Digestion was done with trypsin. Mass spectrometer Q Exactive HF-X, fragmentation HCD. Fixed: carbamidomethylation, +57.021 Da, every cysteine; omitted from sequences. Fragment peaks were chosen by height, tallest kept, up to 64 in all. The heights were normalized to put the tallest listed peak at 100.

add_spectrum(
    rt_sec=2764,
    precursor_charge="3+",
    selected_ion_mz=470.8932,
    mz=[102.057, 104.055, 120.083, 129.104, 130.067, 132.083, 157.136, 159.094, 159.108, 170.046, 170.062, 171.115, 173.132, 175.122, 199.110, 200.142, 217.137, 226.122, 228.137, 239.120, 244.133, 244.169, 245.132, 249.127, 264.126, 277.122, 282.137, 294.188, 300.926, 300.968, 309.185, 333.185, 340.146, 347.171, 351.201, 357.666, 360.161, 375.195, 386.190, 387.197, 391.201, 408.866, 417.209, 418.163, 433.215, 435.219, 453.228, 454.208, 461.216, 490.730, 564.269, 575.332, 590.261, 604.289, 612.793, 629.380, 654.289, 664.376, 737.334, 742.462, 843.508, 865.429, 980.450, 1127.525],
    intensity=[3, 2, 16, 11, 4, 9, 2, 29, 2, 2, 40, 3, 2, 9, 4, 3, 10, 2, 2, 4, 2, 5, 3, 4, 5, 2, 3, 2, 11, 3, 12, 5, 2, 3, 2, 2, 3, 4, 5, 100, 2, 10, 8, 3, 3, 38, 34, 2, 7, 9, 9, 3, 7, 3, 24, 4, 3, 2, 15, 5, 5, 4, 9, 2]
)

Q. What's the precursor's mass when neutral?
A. Applying (m/z − 1.00728) × 3 yields 1409.658 Da.

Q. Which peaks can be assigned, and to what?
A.
  175.122 y1
  347.171 y3
  461.216 y4
  590.261 y5
  737.334 y6
  865.429 y7
  433.215 y7(2+)
  980.450 y8
  490.730 y8(2+)
  1127.525 y9
  564.269 y9(2+)
  612.793 y10(2+)
  408.866 y10(3+)
  360.161 y6-H2O(2+)
  391.201 int. FDK
  102.057 imm(E)
  120.083 imm(F)
  159.094 imm(W)

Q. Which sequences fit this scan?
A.
#1 WPFDKFENGDR	0.99